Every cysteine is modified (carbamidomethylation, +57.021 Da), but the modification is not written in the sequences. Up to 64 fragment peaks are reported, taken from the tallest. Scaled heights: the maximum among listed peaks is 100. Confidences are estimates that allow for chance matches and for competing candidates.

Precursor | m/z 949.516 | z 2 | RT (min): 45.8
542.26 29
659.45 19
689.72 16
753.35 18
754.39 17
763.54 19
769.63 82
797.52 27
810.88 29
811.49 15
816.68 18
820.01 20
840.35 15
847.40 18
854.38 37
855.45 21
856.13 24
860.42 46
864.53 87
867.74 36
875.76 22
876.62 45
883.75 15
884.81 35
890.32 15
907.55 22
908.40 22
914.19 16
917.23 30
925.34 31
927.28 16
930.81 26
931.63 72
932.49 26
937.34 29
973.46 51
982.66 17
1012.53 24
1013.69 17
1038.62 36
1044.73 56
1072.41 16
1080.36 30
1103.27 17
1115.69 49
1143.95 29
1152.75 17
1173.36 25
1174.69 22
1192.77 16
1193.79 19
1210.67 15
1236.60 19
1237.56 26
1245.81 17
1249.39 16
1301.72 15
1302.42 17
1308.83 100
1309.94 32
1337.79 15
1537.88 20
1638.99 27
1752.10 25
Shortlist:
  GIPLTTSIAALNRDTNLQ (prob. 0.99)
Modifications: none
Share of listed intensity explained: 39%
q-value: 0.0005
Source protein: Succinate dehydrogenase iron-sulfur subunit (sdhB, P08066)
Location: 225-242
Organism: Bacillus subtilis
Precursor neutral mass: 1897.017 Da
Termini: one end was not made by the enzyme
Stretches of unproven order: G1-I2, P3-I8, D14-N16
Assigned peaks:
542.26 29 unassigned
659.45 19 unassigned
689.72 16 unassigned
753.35 18 unassigned
754.39 17 unassigned
763.54 19 unassigned
769.63 82 unassigned
797.52 27 unassigned
810.88 29 unassigned
811.49 15 unassigned
816.68 18 unassigned
820.01 20 unassigned
840.35 15 unassigned
847.40 18 unassigned
854.38 37 b9
855.45 21 b9 M+1
856.13 24 unassigned
860.42 46 y7
864.53 87 y16²⁺
867.74 36 unassigned
875.76 22 unassigned
876.62 45 b17²⁺
883.75 15 unassigned
884.81 35 unassigned
890.32 15 unassigned
907.55 22 b10-H2O
908.40 22 unassigned
914.19 16 unassigned
917.23 30 unassigned
925.34 31 b10
927.28 16 unassigned
930.81 26 unassigned
931.63 72 unassigned
932.49 26 unassigned
937.34 29 unassigned
973.46 51 y8
982.66 17 unassigned
1012.53 24 unassigned
1013.69 17 unassigned
1038.62 36 b11
1044.73 56 y9
1072.41 16 unassigned
1080.36 30 unassigned
1103.27 17 unassigned
1115.69 49 y10
1143.95 29 unassigned
1152.75 17 b12
1173.36 25 unassigned
1174.69 22 unassigned
1192.77 16 unassigned
1193.79 19 unassigned
1210.67 15 y11-H2O
1236.60 19 unassigned
1237.56 26 unassigned
1245.81 17 unassigned
1249.39 16 unassigned
1301.72 15 unassigned
1302.42 17 unassigned
1308.83 100 b13
1309.94 32 b13 M+1
1337.79 15 unassigned
1537.88 20 unassigned
1638.99 27 b16
1752.10 25 b17

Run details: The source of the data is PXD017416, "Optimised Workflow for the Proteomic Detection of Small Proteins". The sample material stems from Bacillus subtilis subsp. subtilis str. 168. Proteins were digested with trypsin. How were the ions fragmented? By CID. Low-resolution MS/MS; allow 0.5 m/z on fragment masses.